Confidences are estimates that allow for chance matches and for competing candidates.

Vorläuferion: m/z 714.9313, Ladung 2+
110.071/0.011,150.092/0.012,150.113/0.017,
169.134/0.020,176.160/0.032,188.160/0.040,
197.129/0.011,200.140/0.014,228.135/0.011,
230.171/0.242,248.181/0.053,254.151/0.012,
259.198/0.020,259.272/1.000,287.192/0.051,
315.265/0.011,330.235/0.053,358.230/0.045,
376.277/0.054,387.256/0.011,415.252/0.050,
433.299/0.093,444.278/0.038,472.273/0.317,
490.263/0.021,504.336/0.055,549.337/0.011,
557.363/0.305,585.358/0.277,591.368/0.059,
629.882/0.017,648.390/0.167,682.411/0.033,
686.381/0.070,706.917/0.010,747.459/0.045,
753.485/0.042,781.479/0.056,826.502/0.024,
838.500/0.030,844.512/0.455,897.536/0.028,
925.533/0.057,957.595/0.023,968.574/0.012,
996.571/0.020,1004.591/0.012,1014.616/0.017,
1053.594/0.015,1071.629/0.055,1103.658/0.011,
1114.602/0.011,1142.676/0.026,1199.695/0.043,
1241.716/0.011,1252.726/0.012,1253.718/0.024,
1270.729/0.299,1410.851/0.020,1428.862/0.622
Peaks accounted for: 376.28 (y(1)); 433.30 (y(2)); 504.34 (y(3)); 591.37 (y(4)); 648.39 (y(5)); 747.46 (y(6)); 844.51 (y(7)); 957.60 (y(8)); 1014.62 (y(9)); 1142.68 (y(11)); 287.19 (b(1)); 358.23 (b(2)); 415.25 (b(3)); 472.27 (b(4)); 585.36 (b(5)); 682.41 (b(6)); 781.48 (b(7)); 838.50 (b(8)); 925.53 (b(9)); 996.57 (b(10)); 1053.59 (b(11)); 826.50 (y(7)-H2O); 259.20 (a(1)); 330.24 (a(2)); 387.26 (a(3)); 444.28 (a(4)); 557.36 (a(5)); 753.49 (a(7)); 897.54 (a(9)); 968.57 (a(10)); 1428.86 (precursor); 169.13 (internal PV-CO); 197.13 (internal PV); 228.14 (internal GGL); 254.15 (internal PVG); 230.17 (whole tag)
Best match: [TMT6plex]-GAGGLPVGSAGK[TMT6plex] - 99%
PTMs: a TMT 6/10/11-plex tag on the N-terminus and a TMT 6/10/11-plex tag on K12
Explained intensity: 65%
Backbone bonds with an ion: 11 of 11
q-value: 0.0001
Neutral mass: 1427.848 Da
Residues whose order the peaks leave open: none

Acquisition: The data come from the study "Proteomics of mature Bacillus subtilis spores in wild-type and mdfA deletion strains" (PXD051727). Organism of origin: Bacillus subtilis PY79. Sample details: strain: PY79; material: mature spores; extract: high pH reversed-phase peptide fraction; fraction: 6. The protein sample was treated with trypsin for digestion. Source instrument: Orbitrap Fusion.